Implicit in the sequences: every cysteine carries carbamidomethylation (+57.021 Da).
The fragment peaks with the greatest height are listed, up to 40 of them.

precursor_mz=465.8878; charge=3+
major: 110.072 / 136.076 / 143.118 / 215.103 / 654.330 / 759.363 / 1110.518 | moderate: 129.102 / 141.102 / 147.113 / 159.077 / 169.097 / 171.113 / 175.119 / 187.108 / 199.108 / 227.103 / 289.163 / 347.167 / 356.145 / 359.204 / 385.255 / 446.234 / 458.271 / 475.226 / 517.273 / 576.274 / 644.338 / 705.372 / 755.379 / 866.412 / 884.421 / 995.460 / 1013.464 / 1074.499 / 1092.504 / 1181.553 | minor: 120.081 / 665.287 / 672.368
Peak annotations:
ion	m/z
y(3) +GRD	347.167
y(4) +V	446.234
y(5) +A	517.273
y(6) +H	654.330
y(7) +T	755.379
y(8) +E	884.421
y(9) +E	1013.464
y(10) +P	1110.518
y(11) +A	1181.553
b(2) +VD	215.103
y(8)-H2O	866.412
y(9)-H2O	995.460
y(10)-H2O	1092.504
a(2)	187.108
internal-AP-CO	141.102
internal-AV-CO	143.118
internal-AP	169.097
internal-AV	171.113
internal-PE-CO	199.108
internal-PE	227.103
internal-PEE	356.145
internal-PEETHA	665.287
Imm-H	110.072
Interpretation: VDAPEETHAVGRD
Confidence: almost certain
Chemical formula: C57H90N18O23; Calculated mass: 1394.6426 Da; Matched intensity: 68%; Bonds covered: 9 of 12; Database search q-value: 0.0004; Order not fixed by the main ion series: V1-D2, G11-D13

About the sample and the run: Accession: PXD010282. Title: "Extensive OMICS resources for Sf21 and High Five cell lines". Species listed for the study: Spodoptera frugiperda and Trichoplusia ni. Conditions of this sample: strain: Sf21; material: cells; extract: tryptic peptides, high pH reversed-phase prefractionated; method: MaxQuant Andromeda peak list, HCD FTMS. Digested with trypsin. Charge deconvolution was applied to those fragments whose charge was readable.